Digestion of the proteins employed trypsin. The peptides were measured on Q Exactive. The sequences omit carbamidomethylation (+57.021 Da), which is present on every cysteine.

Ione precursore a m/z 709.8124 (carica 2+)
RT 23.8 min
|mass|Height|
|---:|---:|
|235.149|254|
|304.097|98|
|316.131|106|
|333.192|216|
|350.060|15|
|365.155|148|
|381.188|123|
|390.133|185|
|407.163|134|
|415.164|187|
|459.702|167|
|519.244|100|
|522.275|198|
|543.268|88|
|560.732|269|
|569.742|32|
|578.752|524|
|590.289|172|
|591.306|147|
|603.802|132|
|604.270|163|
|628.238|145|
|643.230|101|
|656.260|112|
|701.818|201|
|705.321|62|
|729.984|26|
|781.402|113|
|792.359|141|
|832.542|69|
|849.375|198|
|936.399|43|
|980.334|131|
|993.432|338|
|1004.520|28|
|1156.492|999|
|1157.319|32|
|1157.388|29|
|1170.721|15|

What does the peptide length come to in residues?
A total of 13 residues.

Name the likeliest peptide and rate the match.
YVYGSGSDAGEWK 0.99

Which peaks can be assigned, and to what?
316.131,internal EW
333.192,y2+
459.702,y9-H2O++
569.742,y11-H2O++
578.752,y11++
590.289,y5+
705.321,y6+
792.359,y7+
849.375,y8+
936.399,y9+
993.432,y10+
1156.492,y11+

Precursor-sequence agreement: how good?
Theoretical m/z 709.8148; mass error -3.4 ppm.

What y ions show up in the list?
y2, y5, y6, y7, y8, y9, y10 and y11.

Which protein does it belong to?
3-hydroxyisobutyrate dehydrogenase (CHLRE_14g630859v5, A0A2K3CYQ5), residues 380 to 392.

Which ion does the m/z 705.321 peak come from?
The m/z 705.321 peak is y6+, meaning the last 6 residues (DAGEWK), charge 1+.